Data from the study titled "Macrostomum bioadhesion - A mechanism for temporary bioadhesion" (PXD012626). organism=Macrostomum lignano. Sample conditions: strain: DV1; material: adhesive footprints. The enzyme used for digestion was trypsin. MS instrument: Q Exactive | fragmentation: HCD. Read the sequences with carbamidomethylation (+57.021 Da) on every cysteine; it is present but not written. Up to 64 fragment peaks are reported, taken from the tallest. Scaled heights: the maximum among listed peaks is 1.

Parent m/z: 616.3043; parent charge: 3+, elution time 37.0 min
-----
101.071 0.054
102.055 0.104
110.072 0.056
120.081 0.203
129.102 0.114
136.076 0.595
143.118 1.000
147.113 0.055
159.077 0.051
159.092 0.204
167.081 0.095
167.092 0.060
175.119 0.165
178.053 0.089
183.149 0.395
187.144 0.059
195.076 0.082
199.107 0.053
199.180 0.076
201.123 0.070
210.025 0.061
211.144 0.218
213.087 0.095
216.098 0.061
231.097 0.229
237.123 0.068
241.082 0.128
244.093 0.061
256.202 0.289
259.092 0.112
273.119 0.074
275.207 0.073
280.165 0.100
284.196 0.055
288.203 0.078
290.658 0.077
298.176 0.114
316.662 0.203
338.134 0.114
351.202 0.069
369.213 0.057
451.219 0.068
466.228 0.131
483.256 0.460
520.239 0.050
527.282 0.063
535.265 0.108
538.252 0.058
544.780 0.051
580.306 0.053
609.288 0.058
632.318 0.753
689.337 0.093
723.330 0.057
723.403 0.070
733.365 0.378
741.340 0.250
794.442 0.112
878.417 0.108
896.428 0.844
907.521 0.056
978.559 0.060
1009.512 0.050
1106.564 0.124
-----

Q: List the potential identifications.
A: EEPLSANPLYTPSCLR (confidence 99%)

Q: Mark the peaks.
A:
m/z 175.119: y1 +R
m/z 288.203: y2 +L
m/z 535.265: y4 +SC
m/z 632.318: y5 +P
m/z 316.662: y5²⁺
m/z 733.365: y6 +T
m/z 896.428: y7 +Y
m/z 1009.512: y8 +L
m/z 1106.564: y9 +P
m/z 259.092: b2 +EE
m/z 741.340: b7
m/z 878.417: y7-H2O
m/z 544.780: y9-H2O²⁺
m/z 241.082: b2-H2O
m/z 338.134: b3-H2O
m/z 451.219: b4-H2O
m/z 538.252: b5-H2O
m/z 609.288: b6-H2O
m/z 723.330: b7-H2O
m/z 102.055: a1
m/z 231.097: a2
m/z 159.077: int(SA)
m/z 183.149: int(PL-CO)
m/z 199.107: int(TP)
m/z 201.123: int(LS)
m/z 211.144: int(PL)
m/z 273.119: int(SAN)
m/z 280.165: int(PLS-H2O)
m/z 298.176: int(PLS)
m/z 369.213: int(PLSA)
m/z 483.256: int(PLSAN)
m/z 580.306: int(PLSANP)
m/z 136.076: immonium Y

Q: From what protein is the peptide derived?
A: VWFD domain-containing protein (A0A1I8H5S9), residues 1659 to 1674; number of other genes with the same peptide: 3.

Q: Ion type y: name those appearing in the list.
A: y1, y2, y4, y5, y6, y7, y8 and y9.